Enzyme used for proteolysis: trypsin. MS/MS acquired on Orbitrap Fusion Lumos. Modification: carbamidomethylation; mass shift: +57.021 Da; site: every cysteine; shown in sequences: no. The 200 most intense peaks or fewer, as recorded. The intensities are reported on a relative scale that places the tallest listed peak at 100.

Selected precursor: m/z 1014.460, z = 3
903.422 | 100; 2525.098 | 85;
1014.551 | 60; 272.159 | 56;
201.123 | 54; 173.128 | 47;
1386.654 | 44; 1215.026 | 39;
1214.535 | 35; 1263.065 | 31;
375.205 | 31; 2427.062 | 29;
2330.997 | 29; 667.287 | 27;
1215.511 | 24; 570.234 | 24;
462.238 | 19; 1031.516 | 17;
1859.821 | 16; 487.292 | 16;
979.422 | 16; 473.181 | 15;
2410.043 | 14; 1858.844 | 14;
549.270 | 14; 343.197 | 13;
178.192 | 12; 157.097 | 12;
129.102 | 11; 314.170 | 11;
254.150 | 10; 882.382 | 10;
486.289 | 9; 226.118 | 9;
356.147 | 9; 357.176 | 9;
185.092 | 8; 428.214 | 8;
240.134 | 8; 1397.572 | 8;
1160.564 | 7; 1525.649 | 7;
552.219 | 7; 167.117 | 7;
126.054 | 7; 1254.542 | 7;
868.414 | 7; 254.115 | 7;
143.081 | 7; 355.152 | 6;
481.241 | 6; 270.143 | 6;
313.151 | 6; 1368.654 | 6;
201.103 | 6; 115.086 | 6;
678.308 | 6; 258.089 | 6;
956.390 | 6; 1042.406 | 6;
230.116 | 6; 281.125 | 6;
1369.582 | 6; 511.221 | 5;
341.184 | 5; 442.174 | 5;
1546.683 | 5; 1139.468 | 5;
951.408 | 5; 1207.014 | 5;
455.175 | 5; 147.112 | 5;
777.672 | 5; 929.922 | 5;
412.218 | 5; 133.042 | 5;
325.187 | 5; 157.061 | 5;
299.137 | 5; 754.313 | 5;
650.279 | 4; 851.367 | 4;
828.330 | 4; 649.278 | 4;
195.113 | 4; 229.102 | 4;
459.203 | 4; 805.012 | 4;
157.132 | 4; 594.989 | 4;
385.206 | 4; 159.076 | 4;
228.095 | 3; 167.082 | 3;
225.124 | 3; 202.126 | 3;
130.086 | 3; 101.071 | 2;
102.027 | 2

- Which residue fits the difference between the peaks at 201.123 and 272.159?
  Observed 71.036, residue mass 71.037, matched to alanine (A).

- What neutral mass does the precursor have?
  The calculation (m/z − 1.00728) × 3 returns 3040.358 Da.

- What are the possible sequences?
  1. SLAASSPPPCSQPSQCPEEKPQESSPMK	99%

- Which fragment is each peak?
  y8 at 903.42; y22 at 2525.10; b3 at 272.16; b2 at 201.12; a2 at 173.13; y12 at 1386.65; y21^2 iso1 at 1215.03; y21^2 at 1214.54; y22^2 at 1263.07; y3 at 375.21; y20 at 2331.00; PPPCSQ internal at 667.29; PPCSQ internal at 570.23; y4 at 462.24; y9 at 1031.52; PCSQ internal at 473.18; y21-18 at 2410.04; y16 at 1858.84; y5 at 549.27; b4 at 343.20; SP-28 internal at 157.10; y1-18 at 129.10; b3-18 at 254.15; QP internal at 226.12; PEE internal at 356.15; SP internal at 185.09; y10 at 1160.56; PP-28 internal at 167.12; y22-17^2 at 1254.54; AA internal at 143.08; SQP internal at 313.15; y12-18 at 1368.65; PM-28 internal at 201.10; AA-28 internal at 115.09; y6 at 678.31; PC internal at 258.09; PPCS internal at 442.17; y13 at 1546.68; y1 at 147.11; y16^2 at 929.92; b5-18 at 412.22; immonium C(cam) at 133.04; b4-18 at 325.19; PP internal at 195.11; PM internal at 229.10; AS internal at 159.08; SP-18 internal at 167.08; b2 iso1 at 202.13; y1-17 at 130.09; immonium Q at 101.07

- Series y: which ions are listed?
  y1, y3, y4, y5, y6, y8, y9, y10, y12, y13, y16, y20, y21 and y22.

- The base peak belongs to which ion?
  m/z 903.422 is labelled y8, which refers to the last 8 residues (PQESSPMK), charge 1+.